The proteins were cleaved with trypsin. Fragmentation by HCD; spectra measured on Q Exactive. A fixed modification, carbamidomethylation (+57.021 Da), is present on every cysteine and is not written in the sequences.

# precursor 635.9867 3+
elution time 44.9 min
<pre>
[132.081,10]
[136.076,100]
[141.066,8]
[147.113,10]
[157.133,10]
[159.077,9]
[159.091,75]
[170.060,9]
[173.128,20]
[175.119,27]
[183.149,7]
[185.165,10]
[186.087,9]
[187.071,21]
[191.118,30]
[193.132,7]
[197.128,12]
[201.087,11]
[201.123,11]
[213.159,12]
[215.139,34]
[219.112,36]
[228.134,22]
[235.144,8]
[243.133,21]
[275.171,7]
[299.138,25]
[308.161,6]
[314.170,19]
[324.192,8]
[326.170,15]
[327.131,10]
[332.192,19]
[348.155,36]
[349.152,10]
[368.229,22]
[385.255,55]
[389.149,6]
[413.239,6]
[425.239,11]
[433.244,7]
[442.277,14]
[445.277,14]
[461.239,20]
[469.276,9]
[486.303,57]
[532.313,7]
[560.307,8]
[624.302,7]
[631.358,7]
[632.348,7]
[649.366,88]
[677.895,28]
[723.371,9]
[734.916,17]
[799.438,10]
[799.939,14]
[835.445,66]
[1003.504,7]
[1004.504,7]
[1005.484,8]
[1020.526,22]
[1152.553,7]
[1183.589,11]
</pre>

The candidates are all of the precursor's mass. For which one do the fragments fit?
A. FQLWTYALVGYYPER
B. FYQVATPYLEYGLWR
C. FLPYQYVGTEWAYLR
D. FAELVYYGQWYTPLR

Choose D, FAELVYYGQWYTPLR. Counting the matched b and y ions gives 1 for A, 1 for B, 1 for C and 13 for D.

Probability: 99%
Matched peaks:
  136.076 Imm-Y
  159.091 Imm-W
  175.119 y1
  185.165 int LV-CO
  186.087 int GQ
  191.118 a2
  193.132 y3(2+)
  201.087 int AE
  213.159 int LV
  215.139 int EL-CO
  219.112 b2
  235.144 y4-NH3(2+)
  243.133 int EL
  299.138 int YY-CO
  314.170 int AEL
  327.131 int YY
  348.155 b3
  349.152 int YGQ
  368.229 y3-NH3
  385.255 y3
  413.239 int AELV
  433.244 a4
  461.239 b4
  469.276 y4-NH3
  486.303 y4
  532.313 a5
  560.307 b5
  631.358 y5-H2O
  649.366 y5
  723.371 b6
  835.445 y6
  1003.504 y8-NH3
  1004.504 y8-NH3 M+1
  1020.526 y8
  1183.589 y9